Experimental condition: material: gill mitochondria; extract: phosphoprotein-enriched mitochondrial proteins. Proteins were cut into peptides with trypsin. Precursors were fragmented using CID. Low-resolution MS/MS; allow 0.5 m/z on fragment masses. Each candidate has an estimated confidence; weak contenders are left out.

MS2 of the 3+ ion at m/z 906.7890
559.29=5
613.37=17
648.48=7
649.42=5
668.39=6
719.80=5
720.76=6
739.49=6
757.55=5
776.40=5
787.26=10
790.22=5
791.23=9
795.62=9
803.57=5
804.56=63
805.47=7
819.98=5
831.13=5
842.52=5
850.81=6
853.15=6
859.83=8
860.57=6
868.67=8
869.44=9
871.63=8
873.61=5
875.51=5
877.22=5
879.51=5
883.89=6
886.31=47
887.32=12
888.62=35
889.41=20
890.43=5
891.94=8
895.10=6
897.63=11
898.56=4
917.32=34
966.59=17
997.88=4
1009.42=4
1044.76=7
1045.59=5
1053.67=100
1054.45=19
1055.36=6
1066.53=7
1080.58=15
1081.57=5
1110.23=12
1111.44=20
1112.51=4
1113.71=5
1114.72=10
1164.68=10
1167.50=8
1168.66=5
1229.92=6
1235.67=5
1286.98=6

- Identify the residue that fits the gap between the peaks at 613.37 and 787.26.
  It works out to 173.89, which fits cysteine (C) with propionamide (residue mass 174.05).

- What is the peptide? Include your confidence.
  LADEAIC[Propionamide]VGPAPTNQSYLNMDAILK
Conf.: highly likely, 90%

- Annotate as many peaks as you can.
  m/z 559.29: y5
m/z 613.37: b6
m/z 787.26: b7
m/z 804.56: y14++ or y7
m/z 886.31: b8
m/z 887.32: b8 isotope
m/z 888.62: y16++
m/z 917.32: y8
m/z 966.59: y18++
m/z 1053.67: y19++
m/z 1080.58: y9 or b20++
m/z 1110.23: y20++
m/z 1111.44: b11
m/z 1112.51: b11 isotope
m/z 1164.68: b22-H2O++
m/z 1167.50: y10
m/z 1168.66: y10 isotope

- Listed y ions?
  y5, y8, y10, y16, y18, y19 and y20.

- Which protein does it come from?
  Propionyl-CoA carboxylase alpha chain, mitochondrial (A0A8W8IXM5), residues 98 to 122 (shared; other genes: 1).

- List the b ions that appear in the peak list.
  b6, b7, b8 and b11.

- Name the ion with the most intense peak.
  That peak, m/z 1053.67, is y19++: the last 19 residues (CVGPAPTNQSYLNMDAILK), charge 2+.